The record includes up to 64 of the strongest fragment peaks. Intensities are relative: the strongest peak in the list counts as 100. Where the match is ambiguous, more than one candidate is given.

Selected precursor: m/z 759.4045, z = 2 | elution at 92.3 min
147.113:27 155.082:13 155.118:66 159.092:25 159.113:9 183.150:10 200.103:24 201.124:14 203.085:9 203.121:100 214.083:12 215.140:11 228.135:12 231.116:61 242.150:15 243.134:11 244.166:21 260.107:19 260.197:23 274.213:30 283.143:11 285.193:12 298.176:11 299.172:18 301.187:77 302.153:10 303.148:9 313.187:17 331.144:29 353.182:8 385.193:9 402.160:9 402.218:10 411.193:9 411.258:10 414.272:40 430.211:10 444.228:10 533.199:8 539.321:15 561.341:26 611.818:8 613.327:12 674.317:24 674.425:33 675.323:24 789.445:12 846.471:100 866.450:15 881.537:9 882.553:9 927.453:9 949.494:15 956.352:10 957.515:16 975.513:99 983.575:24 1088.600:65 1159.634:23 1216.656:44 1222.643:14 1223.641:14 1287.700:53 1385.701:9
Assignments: 147.113 y1; 244.166 y2; 301.187 y3; 414.272 y4; 561.341 y5; 674.425 y6; 789.445 y7; 846.471 y8; 975.513 y9; 1088.600 y10; 1159.634 y11; 1216.656 y12; 1287.700 y13; 231.116 b2; 302.153 b3; 430.211 b5; 203.121 a2; 402.218 a5; 155.082 int. GP; 200.103 int. AGA; 203.085 int. MA; 215.140 int. LE-28; 242.150 int. GAL; 243.134 int. LE; 260.107 int. MAG; 313.187 int. AGAL; 331.144 int. MAGA
Plausible peptides:
1. VMAGALEGDIFIGPK, weak, 50%
2. VMAGALEGDLFIGPK, weak, 50%
Precursor neutral mass: 1516.794 Da

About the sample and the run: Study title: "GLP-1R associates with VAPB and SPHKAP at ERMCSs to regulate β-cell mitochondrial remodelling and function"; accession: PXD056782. Organism(s): Rattus norvegicus. Recorded for this sample: material: beta cell line (insulinoma cells); extract: anti-FLAG co-immunoprecipitate, on-bead tryptic digest. Protease: trypsin. Measured on Q Exactive (HCD).